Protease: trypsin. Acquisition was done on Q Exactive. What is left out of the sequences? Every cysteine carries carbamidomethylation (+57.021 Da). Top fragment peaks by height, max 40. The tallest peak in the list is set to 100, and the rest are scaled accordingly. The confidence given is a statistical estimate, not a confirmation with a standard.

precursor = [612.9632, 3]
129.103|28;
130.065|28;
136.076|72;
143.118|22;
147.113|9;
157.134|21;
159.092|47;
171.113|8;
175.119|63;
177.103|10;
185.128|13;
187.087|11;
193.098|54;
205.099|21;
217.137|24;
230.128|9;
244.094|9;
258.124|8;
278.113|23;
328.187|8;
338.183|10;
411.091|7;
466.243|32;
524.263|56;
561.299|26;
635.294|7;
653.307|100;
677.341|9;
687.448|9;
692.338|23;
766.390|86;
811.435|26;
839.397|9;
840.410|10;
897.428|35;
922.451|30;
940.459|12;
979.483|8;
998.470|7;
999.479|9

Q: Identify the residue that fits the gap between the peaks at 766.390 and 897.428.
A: A gap of 131.038 fits methionine (M), residue mass 131.040.

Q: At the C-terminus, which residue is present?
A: The residue is arginine (R).

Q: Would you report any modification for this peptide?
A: The answer is no.

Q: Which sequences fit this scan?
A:
1) GALHSPEFTMLEWYR [0.99]

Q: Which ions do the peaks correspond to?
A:
136.08  imm Y
157.13  internal-AL-CO
159.09  imm W
175.12  y1+
185.13  internal-AL
338.18  y2+
466.24  b5+
524.26  y3+
635.29  y4-H2O+
653.31  y4+
692.34  b7+
766.39  y5+
897.43  y6+
922.45  b9-H2O+
940.46  b9+
998.47  y7+
999.48  y7+ M+1

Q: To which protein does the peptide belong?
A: Lysine--tRNA ligase (Pden_1654, A1B2K7), residues 110 to 124.

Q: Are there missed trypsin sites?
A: Missed cleavages: none.

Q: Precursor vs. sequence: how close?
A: A theoretical m/z of 612.9628 puts the error at +0.7 ppm.

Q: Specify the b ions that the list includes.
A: b5, b7 and b9.